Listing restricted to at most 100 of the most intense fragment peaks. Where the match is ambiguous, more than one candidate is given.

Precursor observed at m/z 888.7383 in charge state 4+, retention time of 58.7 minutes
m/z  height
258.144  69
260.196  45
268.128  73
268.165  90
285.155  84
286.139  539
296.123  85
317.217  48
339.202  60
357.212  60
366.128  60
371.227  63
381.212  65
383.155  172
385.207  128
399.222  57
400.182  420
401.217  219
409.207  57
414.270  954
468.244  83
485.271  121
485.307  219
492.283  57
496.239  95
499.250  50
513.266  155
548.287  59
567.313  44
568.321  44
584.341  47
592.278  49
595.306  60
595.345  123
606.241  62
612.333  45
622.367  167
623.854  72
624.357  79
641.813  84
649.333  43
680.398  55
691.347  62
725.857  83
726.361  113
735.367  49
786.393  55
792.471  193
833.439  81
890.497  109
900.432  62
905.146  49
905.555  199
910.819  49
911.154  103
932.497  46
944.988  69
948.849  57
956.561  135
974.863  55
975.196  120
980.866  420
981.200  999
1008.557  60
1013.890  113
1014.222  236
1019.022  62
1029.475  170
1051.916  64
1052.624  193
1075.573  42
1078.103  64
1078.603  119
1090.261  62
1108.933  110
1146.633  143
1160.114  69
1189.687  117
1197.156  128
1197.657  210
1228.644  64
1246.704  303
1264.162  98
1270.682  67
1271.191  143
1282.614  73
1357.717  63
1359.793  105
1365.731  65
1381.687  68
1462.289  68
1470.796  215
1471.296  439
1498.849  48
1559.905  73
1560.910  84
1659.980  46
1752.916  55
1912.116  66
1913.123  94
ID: NLGDIVPIW[+3.9949]FTHNEPGVVSLLGHFLGIHAPGIK - 0.85
Modified residues: oxidation to kynurenine on W9
Molecular formula: C167H255N43O43
Calculated mass: 3550.9089 Da
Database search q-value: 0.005
Organism: Acetivibrio thermocellus
Order not shown by the fragments: N1-L2, P7-I8, N13-E14, P15-V18, S19-L20, G26-I27, I32-K33
Labelled peaks: 260.196 -> y2 | 268.128 -> b3-NH3 | 268.165 -> internal-PGI | 285.155 -> b3 | 286.139 -> internal-LGD | 317.217 -> y3 | 339.202 -> internal-APGI | 371.227 -> internal-SLLG | 383.155 -> b4-NH3 | 385.207 -> internal-GDIV | 399.222 -> internal-LGDI | 400.182 -> b4 | 401.217 -> internal-PIW[+3.9949] | 414.270 -> y4 | 485.271 -> a5 | 485.307 -> y5 | 496.239 -> b5-NH3 | 513.266 -> b5 | 548.287 -> internal-PIW[+3.9949]F | 584.341 -> a6 | 595.306 -> b6-NH3 | 595.345 -> y11++ | 612.333 -> b6 | 622.367 -> y6 | 623.854 -> y12++ | 624.357 -> y12++ iso1 | 649.333 -> internal-PIW[+3.9949]FT | 680.398 -> y13++ | 786.393 -> internal-PIW[+3.9949]FTH | 792.471 -> y8 | 905.555 -> y9 | 910.819 -> y25+++ | 911.154 -> y25+++ iso1 | 956.561 -> y19++ | 980.866 -> y27+++ | 981.200 -> y27+++ iso1 | 1013.890 -> y28+++ | 1014.222 -> y28+++ iso1 | 1052.624 -> y10 | 1078.103 -> y21++ | 1078.603 -> y21++ iso1 | 1108.933 -> y31+++ | 1146.633 -> y22++ | 1189.687 -> y11 | 1197.156 -> y23++ | 1197.657 -> y23++ iso1 | 1246.704 -> y12 | 1270.682 -> y24++ | 1271.191 -> y24++ iso1 | 1359.793 -> y13 | 1365.731 -> y25++ | 1462.289 -> y27-NH3++ | 1470.796 -> y27++ | 1471.296 -> y27++ iso1 | 1559.905 -> y15 | 1560.910 -> y15 iso1 | 1912.116 -> y19 | 1913.123 -> y19 iso1

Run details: The peptides result from digestion with trypsin. Fragment spectra were generated by HCD and measured on Q Exactive.